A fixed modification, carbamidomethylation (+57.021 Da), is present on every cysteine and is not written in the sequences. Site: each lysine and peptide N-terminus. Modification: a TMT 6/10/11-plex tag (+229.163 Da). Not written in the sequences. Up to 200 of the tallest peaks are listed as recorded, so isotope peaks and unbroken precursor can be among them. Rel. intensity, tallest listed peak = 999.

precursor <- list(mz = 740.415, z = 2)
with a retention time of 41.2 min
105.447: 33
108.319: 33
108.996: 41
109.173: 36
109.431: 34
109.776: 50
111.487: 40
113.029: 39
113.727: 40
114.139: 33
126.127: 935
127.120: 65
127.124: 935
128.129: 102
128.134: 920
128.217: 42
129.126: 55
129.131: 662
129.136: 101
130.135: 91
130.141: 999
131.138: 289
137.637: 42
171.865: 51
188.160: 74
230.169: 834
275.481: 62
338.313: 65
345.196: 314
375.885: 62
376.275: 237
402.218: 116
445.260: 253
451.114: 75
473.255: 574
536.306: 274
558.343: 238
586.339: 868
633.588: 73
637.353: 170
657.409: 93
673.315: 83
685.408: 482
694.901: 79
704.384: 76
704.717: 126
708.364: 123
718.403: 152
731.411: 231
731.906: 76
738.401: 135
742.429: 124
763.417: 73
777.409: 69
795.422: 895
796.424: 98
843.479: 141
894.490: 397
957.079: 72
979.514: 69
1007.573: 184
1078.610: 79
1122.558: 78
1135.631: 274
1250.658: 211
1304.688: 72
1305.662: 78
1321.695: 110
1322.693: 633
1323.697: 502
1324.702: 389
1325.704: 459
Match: DGALVGTTCK
Certainty: 99%
Modifications: only the fixed ones
Theoretical neutral mass: 1478.8169 Da
Protein match: Coronin (LOC101093982, A0ABI7WHQ9)
Protein positions: 179-188
Neutral mass: 1478.815 Da
Residues the ladder does not order: none
Fragment assignments: tag reporter = 130.141; tag reporter = 127.124; tag reporter = 126.127; tag reporter = 128.134; y5+ = 795.422; b4+ = 586.339; cleaved tag = 230.169; tag reporter = 129.131; b3+ = 473.255; b5+ = 685.408; y6+ = 894.490; b1+ = 345.196; tag reporter = 131.138; y9+ = 1135.631; y2+ = 536.306; a3+ = 445.260; a4+ = 558.343; y1+ = 376.275; prec-H2O++ = 731.411; y7+ = 1007.573; y3+ = 637.353; b7+ = 843.479; y4+ = 738.401; b6+ = 742.429; b2+ = 402.218; tag reporter = 128.129; tag reporter = 129.136; y5+ M+1 = 796.424; a5+ = 657.409; tag reporter = 130.135; y8+ = 1078.610; y5-H2O+ = 777.409; tag reporter = 127.120; tag reporter = 129.126

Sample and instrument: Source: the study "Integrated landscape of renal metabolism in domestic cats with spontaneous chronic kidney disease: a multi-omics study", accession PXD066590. The sample comes from Felis catus. Experimental condition: material: kidney cortex. The sample was digested using trypsin. The data come from Orbitrap Fusion Lumos.